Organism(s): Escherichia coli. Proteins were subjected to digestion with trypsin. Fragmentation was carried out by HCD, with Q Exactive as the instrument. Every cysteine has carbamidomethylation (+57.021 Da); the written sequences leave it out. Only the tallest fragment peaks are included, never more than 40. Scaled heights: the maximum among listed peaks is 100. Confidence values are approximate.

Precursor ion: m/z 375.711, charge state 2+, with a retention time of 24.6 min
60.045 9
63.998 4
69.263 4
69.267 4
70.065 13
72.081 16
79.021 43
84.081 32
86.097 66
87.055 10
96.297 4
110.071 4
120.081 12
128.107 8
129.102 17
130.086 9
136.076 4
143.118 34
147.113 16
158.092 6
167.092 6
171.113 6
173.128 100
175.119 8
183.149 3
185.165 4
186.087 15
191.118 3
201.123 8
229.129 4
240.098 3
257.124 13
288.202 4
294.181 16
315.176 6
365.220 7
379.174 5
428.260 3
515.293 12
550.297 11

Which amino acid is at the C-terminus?
K, lysine.

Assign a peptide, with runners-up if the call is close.
SINAAFK
Confidence: almost certain, 98%

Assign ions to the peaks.
a1 60.045
imm K-17 84.081
imm L/I 86.097
imm N 87.055
imm F 120.081
y1-18 129.102
y1-17 130.086
y1 147.113
int(NA-28) 158.092
a2 173.128
int(NA) 186.087
b2 201.123
int(NAA) 257.124
y2 294.181
y3 365.220
y5 550.297

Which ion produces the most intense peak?
Assignment for m/z 173.128: a2, i.e. the first 2 residues (SI), charge 1+, minus CO.